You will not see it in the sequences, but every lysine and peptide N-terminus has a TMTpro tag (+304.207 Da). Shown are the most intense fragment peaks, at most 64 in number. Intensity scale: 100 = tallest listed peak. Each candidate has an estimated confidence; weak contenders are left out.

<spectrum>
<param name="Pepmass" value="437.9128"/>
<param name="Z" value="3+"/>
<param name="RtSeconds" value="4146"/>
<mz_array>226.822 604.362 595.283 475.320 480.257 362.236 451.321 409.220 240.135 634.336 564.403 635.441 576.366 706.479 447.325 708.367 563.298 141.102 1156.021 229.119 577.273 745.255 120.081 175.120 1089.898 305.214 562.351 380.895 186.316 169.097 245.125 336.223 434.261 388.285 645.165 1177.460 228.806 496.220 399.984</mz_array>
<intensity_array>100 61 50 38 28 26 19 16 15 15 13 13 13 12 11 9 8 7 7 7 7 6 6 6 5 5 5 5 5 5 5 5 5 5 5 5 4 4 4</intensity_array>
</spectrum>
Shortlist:
1. GLEIDAFSR | 99%
PTMs: only the fixed ones; Theoretical neutral mass: 1310.7155 Da; Precursor mass error: +0.8 ppm; Explained intensity: 51%; Cleavages seen: 7 of 8; Source protein: Malate dehydrogenase (mdh, P61973); Position in protein: 306-314; Taxon: Bdellovibrio bacteriovorus; Observed mass: 1310.717 Da; Order not shown by the fragments: F7-S8
Fragment ions: 175.12: y1; 409.22: y3; 480.26: y4; 595.28: y5; 708.37: y6; 362.24: b1; 475.32: b2; 604.36: b3; 245.13: y2-NH3; 577.27: y5-H2O; 447.33: a2; 576.37: a3; 229.12: ID internal; 120.08: imm. F; 305.21: tag ion

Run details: The sample is from Bdellovibrio bacteriovorus HD100. Recorded for this sample: strain: HD100 and K-12 MG1655; material: cell pellet; genotype: wild type; medium: Ca/HEPES buffer. Protein digestion was performed with trypsin. Instrument of acquisition: Orbitrap Fusion Lumos.